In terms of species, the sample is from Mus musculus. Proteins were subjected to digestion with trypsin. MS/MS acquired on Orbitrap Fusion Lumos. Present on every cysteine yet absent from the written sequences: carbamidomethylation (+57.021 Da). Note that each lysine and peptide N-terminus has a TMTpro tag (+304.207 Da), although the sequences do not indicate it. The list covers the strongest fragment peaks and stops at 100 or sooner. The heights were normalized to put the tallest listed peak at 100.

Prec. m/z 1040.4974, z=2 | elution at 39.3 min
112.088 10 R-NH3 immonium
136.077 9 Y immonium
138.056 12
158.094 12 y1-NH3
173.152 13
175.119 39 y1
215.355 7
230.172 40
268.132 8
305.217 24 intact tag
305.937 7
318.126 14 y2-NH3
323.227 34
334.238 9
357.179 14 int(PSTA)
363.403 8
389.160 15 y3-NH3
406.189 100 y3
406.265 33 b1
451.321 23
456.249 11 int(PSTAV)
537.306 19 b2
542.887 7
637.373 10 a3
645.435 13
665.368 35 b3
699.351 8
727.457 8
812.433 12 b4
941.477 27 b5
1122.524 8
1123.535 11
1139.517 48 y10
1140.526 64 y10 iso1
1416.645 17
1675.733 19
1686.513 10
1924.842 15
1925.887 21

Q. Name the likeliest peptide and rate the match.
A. TMQFEPSTAVYDACR
Match confidence: 0.99

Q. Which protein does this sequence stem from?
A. Talin-2 (Tln2, Q71LX4), residues 18 to 32.